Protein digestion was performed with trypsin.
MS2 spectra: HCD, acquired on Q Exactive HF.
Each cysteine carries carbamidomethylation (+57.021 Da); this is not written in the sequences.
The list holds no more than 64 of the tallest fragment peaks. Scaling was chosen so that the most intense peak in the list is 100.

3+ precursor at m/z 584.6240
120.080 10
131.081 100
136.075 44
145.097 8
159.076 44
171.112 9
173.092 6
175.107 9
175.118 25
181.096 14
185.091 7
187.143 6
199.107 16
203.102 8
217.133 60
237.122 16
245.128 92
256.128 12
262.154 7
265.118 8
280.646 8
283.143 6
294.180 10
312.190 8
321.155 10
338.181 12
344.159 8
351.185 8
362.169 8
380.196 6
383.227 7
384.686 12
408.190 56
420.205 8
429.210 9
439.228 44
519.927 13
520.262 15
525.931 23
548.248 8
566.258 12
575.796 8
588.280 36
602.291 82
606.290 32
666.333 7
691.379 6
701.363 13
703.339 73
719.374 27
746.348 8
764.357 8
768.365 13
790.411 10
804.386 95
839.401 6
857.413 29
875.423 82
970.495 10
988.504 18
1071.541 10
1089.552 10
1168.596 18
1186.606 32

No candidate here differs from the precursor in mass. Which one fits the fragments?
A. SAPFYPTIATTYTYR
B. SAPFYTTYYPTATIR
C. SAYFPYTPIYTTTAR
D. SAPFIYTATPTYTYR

Candidate A. Matched b and y ions stand at 14 for A, 6 for B, 4 for C and 7 for D.

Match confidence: 99%
Explained peaks:
131.081  a2
804.386  y6
245.128  internal PF
875.423  y7
602.291  y4
703.339  y5
217.133  internal PF-CO
408.190  internal PFY
136.075  imm. Y
439.228  y3
159.076  b2
1186.606  y10
606.290  internal PFYPT
857.413  y7-H2O
719.374  internal PFYPTI
175.118  y1
988.504  y8
1168.596  y10-H2O
237.122  internal TY-CO
199.107  internal PT
181.096  internal PT-H2O
566.258  b5
256.128  b3
338.181  y2
120.080  imm. F
321.155  y2-NH3
1089.552  y9
294.180  internal PTI-H2O
970.495  y8-H2O
1071.541  y9-H2O
171.112  internal PT-CO
429.210  y7-H2O(2+)
175.107  internal TT-CO
203.102  internal TT
145.097  internal AT-CO
344.159  internal YPT-H2O
746.348  b7-H2O
362.169  internal YPT
548.248  b5-H2O
312.190  internal PTI
265.118  internal TY
764.357  b7
383.227  internal PTIA
666.333  y11-H2O(2+)
185.091  internal TT-H2O
173.092  internal AT